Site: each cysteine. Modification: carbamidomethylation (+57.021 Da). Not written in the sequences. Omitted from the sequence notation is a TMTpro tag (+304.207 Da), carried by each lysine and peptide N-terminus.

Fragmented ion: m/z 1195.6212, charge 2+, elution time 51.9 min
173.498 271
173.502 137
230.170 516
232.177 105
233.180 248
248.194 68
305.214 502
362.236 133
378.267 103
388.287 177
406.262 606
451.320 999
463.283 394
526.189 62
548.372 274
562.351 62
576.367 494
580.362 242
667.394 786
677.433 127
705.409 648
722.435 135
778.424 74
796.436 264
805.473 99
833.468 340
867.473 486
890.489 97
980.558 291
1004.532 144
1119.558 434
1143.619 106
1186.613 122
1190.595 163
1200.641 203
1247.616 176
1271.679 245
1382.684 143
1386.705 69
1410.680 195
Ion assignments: 305.21 = cleaved tag; 378.27 = a1; 406.26 = b1; 451.32 = y1; 463.28 = b2; 548.37 = a3; 562.35 = y2-H2O; 576.37 = b3; 580.36 = y2; 667.39 = y3; 705.41 = b4; 778.42 = y4-H2O; 796.44 = y4; 805.47 = a5; 833.47 = b5; 867.47 = y5; 890.49 = b6; 980.56 = y6; 1004.53 = b7; 1119.56 = b8; 1143.62 = y7; 1186.61 = precursor-H2O++; 1190.60 = b9; 1200.64 = y8; 1247.62 = b10; 1271.68 = y9; 1382.68 = a11; 1386.71 = y10; 1410.68 = b11
ID: TGLEQGNDAGYLAESEK
Match probability: 0.99
Modifications: only the fixed ones | Chemical formula: C90[13C]14H166N22[15N]4O37 | Monoisotopic mass: 2389.2258 Da | Precursor error: +0.8 ppm | Explained intensity: 82% | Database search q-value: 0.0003 | Organism: Rattus norvegicus | Residues whose order the peaks leave open: none

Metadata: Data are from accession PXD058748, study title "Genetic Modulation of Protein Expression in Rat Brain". Sampled organism(s): Rattus norvegicus. Sample conditions: material: whole brain. The sample was digested using trypsin. The measurements used Orbitrap Fusion as the mass spectrometer and HCD for fragmentation.